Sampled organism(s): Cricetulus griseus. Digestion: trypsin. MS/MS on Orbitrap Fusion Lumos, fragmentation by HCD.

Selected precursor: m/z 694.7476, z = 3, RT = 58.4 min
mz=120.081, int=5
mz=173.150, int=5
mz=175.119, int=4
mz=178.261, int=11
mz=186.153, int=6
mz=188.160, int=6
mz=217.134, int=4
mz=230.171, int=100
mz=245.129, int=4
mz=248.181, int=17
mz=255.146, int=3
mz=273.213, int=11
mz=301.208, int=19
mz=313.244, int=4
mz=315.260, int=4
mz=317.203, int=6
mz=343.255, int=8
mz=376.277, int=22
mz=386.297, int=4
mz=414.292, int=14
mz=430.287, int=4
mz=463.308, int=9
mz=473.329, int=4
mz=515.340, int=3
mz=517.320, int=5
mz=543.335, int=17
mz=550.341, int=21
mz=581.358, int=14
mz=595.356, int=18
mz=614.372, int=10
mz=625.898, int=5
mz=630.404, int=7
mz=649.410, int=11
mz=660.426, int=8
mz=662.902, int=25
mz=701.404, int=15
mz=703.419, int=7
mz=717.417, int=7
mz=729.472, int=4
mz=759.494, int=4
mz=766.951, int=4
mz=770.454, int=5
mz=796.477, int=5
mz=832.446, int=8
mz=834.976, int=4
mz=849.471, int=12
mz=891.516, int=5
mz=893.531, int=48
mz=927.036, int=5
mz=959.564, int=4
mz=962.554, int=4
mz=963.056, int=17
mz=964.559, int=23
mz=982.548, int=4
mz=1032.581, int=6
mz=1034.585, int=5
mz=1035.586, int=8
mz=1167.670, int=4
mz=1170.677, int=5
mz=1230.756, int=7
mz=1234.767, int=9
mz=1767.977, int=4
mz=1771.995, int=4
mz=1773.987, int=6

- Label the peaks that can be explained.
  120.081 (imm. F); 217.134 (internal PF-28); 230.171 (tag ion); 245.129 (internal PF); 273.213 (a1); 301.208 (b1); 376.277 (y1); 386.297 (a2); 414.292 (b2); 463.308 (y2); 515.340 (a3); 543.335 (b3); 550.341 (y3); 595.356 (b7^2); 614.372 (b4); 625.898 (y7^2); 649.410 (y4); 701.404 (b5); 717.417 (b9^2); 766.951 (b10^2); 770.454 (y10^2); 796.477 (y5); 832.446 (b6); 834.976 (y11^2); 891.516 (y12^2); 893.531 (y6)

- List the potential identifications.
  (tmt)-ALEASMK(tmt)PFVSSK(tmt)
ID confidence: 0.99